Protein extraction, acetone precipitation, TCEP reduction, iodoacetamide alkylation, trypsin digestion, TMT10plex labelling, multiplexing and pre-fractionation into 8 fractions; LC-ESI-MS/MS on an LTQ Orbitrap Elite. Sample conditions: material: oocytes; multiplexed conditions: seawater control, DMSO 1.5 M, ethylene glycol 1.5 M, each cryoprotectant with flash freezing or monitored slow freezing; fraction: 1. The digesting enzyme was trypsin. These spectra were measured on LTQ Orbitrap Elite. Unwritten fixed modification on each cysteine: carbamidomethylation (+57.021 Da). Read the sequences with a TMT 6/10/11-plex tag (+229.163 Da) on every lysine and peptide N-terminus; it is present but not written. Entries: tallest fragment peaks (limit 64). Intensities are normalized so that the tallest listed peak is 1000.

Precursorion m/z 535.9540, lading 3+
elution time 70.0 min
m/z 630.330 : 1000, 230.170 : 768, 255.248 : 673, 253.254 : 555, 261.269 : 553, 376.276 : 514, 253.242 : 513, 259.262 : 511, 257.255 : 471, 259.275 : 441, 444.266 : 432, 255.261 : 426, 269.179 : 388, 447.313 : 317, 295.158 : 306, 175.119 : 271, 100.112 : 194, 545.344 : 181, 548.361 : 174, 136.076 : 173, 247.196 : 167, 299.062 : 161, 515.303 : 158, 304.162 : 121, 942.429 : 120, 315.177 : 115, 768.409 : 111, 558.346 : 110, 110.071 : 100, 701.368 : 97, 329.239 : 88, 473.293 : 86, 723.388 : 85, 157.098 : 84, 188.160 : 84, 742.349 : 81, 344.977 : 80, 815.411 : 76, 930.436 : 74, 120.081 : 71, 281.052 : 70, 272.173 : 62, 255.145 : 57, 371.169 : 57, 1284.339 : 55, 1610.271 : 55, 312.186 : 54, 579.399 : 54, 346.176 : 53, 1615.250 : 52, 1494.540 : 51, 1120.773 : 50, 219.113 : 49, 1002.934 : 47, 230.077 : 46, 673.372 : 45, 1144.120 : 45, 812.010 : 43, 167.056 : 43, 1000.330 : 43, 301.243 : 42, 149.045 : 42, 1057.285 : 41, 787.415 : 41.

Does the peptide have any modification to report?
None.

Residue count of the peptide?
The peptide is 11 residues long.

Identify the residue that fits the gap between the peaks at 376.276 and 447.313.
Gap: 71.037 | Match: alanine (A) | Residue mass: 71.037

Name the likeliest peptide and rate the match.
VDADANDQTAK, probability 0.99

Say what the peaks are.
cleaved tag 230.170 | a1 301.243 | b1 329.239 | y1 376.276 | b2 444.266 | y2 447.313 | b3 515.303 | y3 548.361 | b4 630.330 | a5 673.372 | b5 701.368 | a6 787.415 | b6 815.411 | b7 930.436

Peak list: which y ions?
y1, y2 and y3.